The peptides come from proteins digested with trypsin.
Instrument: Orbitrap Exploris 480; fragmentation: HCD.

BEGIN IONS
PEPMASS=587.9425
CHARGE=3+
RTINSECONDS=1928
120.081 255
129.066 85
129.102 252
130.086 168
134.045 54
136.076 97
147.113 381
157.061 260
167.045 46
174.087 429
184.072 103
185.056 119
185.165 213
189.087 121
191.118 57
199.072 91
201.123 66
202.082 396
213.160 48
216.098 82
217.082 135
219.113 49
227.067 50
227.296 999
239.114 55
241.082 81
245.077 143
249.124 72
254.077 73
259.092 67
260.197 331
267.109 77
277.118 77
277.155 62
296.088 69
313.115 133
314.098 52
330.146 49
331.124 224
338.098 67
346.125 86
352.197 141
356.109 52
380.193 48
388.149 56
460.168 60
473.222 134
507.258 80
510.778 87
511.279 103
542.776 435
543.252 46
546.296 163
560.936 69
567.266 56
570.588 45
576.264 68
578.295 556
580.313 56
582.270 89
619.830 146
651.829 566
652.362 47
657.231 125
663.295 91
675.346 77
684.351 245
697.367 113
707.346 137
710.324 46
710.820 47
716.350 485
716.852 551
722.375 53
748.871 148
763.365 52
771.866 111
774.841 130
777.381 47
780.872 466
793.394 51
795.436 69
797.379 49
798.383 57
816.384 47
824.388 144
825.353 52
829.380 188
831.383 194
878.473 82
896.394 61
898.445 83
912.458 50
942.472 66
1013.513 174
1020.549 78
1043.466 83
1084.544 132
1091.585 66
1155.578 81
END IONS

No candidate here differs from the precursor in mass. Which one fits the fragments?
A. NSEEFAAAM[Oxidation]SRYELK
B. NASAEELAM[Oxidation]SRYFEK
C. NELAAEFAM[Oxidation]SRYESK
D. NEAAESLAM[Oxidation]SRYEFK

Choice A (NSEEFAAAM[Oxidation]SRYELK).

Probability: 0.99
Marked peaks: 120.081 is Imm-F | 129.102 is y1-H2O | 130.086 is y1-NH3 | 136.076 is Imm-Y | 147.113 is y1 | 174.087 is a2 | 184.072 is b2-H2O | 185.056 is b2-NH3 | 189.087 is int. SE-CO | 191.118 is int. FA-CO | 199.072 is int. SE-H2O | 202.082 is b2 | 217.082 is int. SE | 219.113 is int. FA | 241.082 is int. EE-H2O | 249.124 is int. EF-CO | 259.092 is int. EE | 260.197 is y2 | 277.118 is int. EF | 313.115 is b3-H2O | 314.098 is b3-NH3 | 331.124 is b3 | 346.125 is int. SEE | 460.168 is b4 | 507.258 is y8 2+ | 510.778 is y9-CH4SO 2+ | 511.279 is y9-CH4SO 2+ iso1 | 542.776 is y9 2+ | 546.296 is y10-CH4SO 2+ | 578.295 is y10 2+ | 582.270 is precursor-NH3 3+ | 619.830 is y11-CH4SO 2+ | 651.829 is y11 2+ | 684.351 is y12-CH4SO 2+ | 707.346 is y12-H2O 2+ | 716.350 is y12 2+ | 716.852 is y12 2+ iso1 | 748.871 is y13-CH4SO 2+ | 771.866 is y13-H2O 2+ | 780.872 is y13 2+ | 795.436 is y6 | 824.388 is y14 2+ | 878.473 is y7-CH4SO | 942.472 is y7 | 1013.513 is y8 | 1020.549 is y9-CH4SO | 1084.544 is y9 | 1091.585 is y10-CH4SO | 1155.578 is y10